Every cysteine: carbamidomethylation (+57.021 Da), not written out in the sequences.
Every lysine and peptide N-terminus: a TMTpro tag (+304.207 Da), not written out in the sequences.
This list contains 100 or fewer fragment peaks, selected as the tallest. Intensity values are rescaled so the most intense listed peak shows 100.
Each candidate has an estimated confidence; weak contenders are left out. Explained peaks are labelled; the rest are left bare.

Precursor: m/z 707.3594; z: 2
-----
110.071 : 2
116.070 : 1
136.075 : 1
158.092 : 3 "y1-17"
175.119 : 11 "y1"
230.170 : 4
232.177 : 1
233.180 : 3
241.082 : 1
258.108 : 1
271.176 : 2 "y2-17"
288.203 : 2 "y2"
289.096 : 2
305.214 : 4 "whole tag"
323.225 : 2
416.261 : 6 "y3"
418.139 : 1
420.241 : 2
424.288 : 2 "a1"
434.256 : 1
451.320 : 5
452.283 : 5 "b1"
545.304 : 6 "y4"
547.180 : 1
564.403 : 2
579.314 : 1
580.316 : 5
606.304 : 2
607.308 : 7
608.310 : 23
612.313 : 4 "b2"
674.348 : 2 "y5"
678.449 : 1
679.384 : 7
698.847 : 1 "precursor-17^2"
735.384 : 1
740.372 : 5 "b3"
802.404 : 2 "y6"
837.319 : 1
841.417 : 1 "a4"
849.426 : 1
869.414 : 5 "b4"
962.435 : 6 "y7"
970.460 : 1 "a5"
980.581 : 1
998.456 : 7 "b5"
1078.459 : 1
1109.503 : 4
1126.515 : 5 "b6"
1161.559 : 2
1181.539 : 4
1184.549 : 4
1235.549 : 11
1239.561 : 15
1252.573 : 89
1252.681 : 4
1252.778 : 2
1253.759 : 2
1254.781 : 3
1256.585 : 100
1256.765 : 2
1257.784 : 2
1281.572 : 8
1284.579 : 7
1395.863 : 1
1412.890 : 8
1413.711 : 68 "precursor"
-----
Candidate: FCQEEQLR
Reliability: 99%
Calculated monoisotopic mass: 1412.7043 Da
Error: -0.0 ppm
Share of listed intensity explained: 30%
Residues whose order the peaks leave open: none

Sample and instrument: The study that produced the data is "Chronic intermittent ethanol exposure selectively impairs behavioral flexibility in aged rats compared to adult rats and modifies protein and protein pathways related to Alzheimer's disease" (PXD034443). The specimen is from Rattus norvegicus. Recorded for this sample: material: hippocampus; time: aged (70 weeks old at start); tmt mix: ethanol gavage and water gavage rats; fraction: 19. Digestion was done with trypsin. The mass spectrometer used for acquisition was Q Exactive HF.